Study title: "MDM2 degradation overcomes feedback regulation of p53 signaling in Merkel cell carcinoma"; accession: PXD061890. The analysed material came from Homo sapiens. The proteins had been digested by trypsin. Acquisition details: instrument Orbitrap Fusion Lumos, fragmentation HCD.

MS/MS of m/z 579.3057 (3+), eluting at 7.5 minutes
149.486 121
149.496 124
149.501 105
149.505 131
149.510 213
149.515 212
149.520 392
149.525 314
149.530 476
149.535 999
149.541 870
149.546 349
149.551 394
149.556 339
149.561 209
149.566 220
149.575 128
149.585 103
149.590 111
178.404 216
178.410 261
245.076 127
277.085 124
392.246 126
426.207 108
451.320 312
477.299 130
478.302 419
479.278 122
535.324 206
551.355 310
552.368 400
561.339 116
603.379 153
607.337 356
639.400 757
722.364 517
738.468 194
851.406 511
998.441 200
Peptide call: (tmtpro)-SSQDEM(ox)VSTK(tmtpro)
ID confidence: almost certain, 99%
PTMs: a TMTpro tag on the N-terminus, oxidation on M6 and a TMTpro tag on K10; Formula: C59[13C]14H124N14[15N]4O27S; Mass error: -0.1 ppm; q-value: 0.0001; Observed mass: 1734.895 Da; Order taken from the database: none
Ions assigned: 451.320 y1 +K(tmtpro), 552.368 y2 +T, 639.400 y3 +S, 738.468 y4 +V, 392.246 b1 +(tmtpro)-S, 479.278 b2 +S, 607.337 b3 +Q, 722.364 b4 +D, 851.406 b5 +E, 998.441 b6 +M(ox)